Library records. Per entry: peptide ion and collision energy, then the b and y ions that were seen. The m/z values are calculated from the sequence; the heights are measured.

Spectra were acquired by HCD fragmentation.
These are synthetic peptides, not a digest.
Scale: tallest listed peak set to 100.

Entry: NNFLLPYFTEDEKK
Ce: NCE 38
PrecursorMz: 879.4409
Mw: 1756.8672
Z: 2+
ions:
  147.113: 3.1  # y1
  229.093: 82.2  # b2
  275.208: 7.6  # y2
  376.162: 100.0  # b3
  404.250: 4.2  # y3
  489.246: 5.7  # b4
  519.277: 8.2  # y4
  648.320: 5.5  # y5
  749.368: 10.9  # y6
  896.436: 12.8  # y7
  1059.499: 5.6  # y8
  1156.552: 38.9  # y9
  1269.636: 6.8  # y10
  1382.720: 4.1  # y11

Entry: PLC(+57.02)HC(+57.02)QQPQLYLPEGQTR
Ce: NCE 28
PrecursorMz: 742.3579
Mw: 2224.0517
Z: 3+
ions:
  175.119: 2.5  # y1
  211.144: 1.6  # b2
  344.175: 20.2  # y6^2
  398.665: 1.3  # b6^2
  400.717: 5.1  # y7^2
  461.247: 5.9  # y4
  462.694: 13.1  # b7^2
  508.234: 1.3  # b4
  511.221: 7.9  # b8^2
  575.250: 48.3  # b9^2
  590.289: 3.2  # y5
  631.792: 42.1  # b10^2
  651.346: 9.7  # y11^2
  668.264: 1.2  # b5
  687.342: 100.0  # y6
  713.324: 22.2  # b11^2
  769.866: 4.7  # b12^2
  796.323: 5.0  # b6
  800.426: 23.4  # y7
  924.381: 32.5  # b7
  963.489: 33.1  # y8
  1076.573: 15.8  # y9
  1149.493: 3.4  # b9
  1204.632: 2.6  # y10
  1262.577: 3.0  # b10
  1301.685: 6.0  # y11

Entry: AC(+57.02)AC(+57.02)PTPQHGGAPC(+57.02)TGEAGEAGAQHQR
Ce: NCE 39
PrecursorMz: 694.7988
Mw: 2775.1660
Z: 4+
ions:
  175.119: 13.6  # y1
  220.622: 2.7  # y3^2
  232.075: 100.0  # b2
  303.112: 39.6  # b3
  303.178: 17.5  # y2
  348.680: 9.5  # y6^2
  384.199: 13.3  # y7^2
  440.236: 18.1  # y3
  448.720: 3.1  # y8^2
  463.143: 5.1  # b4
  477.231: 11.4  # y9^2
  512.750: 7.0  # y10^2
  568.295: 16.6  # y4
  639.332: 13.1  # y5
  656.305: 3.7  # y13^2
  696.354: 52.7  # y6
  705.984: 3.8  # y21^3
  767.391: 56.2  # y7
  784.847: 9.2  # y15^2
  877.387: 7.3  # y18^2
  896.433: 15.9  # y8
  945.917: 8.8  # y19^2
  953.455: 66.5  # y9
  1024.492: 43.0  # y10
  1058.472: 7.4  # y21^2
  1137.456: 4.5  # b11
  1153.534: 9.0  # y11
  1210.556: 19.5  # y12
  1311.604: 9.4  # y13
  1568.687: 5.5  # y15

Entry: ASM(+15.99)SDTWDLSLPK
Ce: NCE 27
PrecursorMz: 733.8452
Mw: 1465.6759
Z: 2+
ions:
  147.113: 8.1  # y1
  159.076: 6.5  # b2
  244.166: 100.0  # y2
  306.112: 14.6  # b3
  357.250: 17.4  # y3
  393.144: 7.0  # b4
  444.282: 24.8  # y4
  508.171: 11.2  # b5
  557.366: 16.8  # y5
  609.218: 7.6  # b6
  654.811: 27.5  # y11^2
  672.393: 27.3  # y6
  698.327: 11.9  # y12^2
  858.472: 31.8  # y7
  910.325: 4.0  # b8
  959.520: 38.0  # y8
  1023.409: 4.0  # b9
  1074.547: 30.1  # y9
  1110.441: 2.4  # b10
  1161.579: 69.0  # y10
  1223.525: 2.7  # b11
  1308.614: 4.7  # y11
  1395.646: 1.3  # y12

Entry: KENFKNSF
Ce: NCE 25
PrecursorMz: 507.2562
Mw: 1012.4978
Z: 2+
ions:
  166.086: 32.2  # y1
  253.118: 73.0  # y2
  258.145: 13.6  # b2
  324.179: 2.5  # b5^2
  367.161: 23.5  # y3
  372.188: 22.1  # b3
  381.201: 15.0  # b6^2
  424.717: 100.0  # b7^2
  443.209: 1.4  # y7^2
  495.256: 38.5  # y4
  519.256: 37.2  # b4
  642.325: 22.1  # y5
  647.351: 69.8  # b5
  756.367: 76.8  # y6
  761.394: 22.2  # b6
  848.426: 11.6  # b7
  885.410: 96.1  # y7

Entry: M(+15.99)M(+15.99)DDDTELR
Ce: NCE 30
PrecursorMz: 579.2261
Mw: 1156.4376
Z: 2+
ions:
  175.119: 17.2  # y1
  288.203: 41.4  # y2
  295.078: 19.4  # b2
  410.105: 4.4  # b3
  417.246: 15.0  # y3
  505.708: 13.8  # y8^2
  518.293: 32.7  # y4
  525.132: 3.2  # b4
  633.320: 27.8  # y5
  640.159: 5.0  # b5
  741.207: 1.8  # b6
  748.347: 55.9  # y6
  863.374: 100.0  # y7
  870.249: 1.1  # b7
  1010.410: 13.9  # y8